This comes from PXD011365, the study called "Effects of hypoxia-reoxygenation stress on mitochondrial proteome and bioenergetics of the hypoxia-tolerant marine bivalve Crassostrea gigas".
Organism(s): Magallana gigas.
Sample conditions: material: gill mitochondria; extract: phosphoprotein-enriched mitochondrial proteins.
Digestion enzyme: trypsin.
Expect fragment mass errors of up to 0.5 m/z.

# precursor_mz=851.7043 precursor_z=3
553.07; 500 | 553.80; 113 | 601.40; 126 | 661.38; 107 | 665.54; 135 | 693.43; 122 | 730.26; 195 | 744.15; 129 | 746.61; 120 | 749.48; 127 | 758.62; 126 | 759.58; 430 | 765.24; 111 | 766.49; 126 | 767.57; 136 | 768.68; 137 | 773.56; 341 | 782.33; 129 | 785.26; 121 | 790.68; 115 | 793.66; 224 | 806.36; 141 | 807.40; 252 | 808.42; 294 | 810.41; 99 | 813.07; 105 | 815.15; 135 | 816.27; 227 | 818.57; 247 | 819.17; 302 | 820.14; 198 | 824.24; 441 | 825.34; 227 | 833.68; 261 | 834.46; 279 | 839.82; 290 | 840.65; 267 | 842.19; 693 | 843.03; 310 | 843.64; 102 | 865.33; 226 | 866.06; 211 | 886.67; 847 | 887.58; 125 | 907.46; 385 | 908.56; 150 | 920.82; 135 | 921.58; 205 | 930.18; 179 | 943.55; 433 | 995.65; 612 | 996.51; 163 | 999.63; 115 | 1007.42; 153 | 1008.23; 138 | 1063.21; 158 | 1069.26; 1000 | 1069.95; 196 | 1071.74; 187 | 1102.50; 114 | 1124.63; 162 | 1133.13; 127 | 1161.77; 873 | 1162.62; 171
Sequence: C(+57.02)AGQFMEPTHMENIVDQETSTK
Reliability: 0.99
Close rivals: none found
Formula: C105H165N29O39S3 | Error: -2.8 ppm | Backbone bonds with an ion: 10 of 21 | Neutral mass: 2552.091 Da
Matched peaks: 693.43 y6; 766.49 y13^2; 767.57 b13^2; 806.36 b7-18; 808.42 y7; 824.24 b7 or b14^2; 907.46 y8; 908.56 y8 M+1; 930.18 y16^2; 995.65 y17^2; 1069.26 y18^2; 1133.13 y19^2; 1161.77 y20^2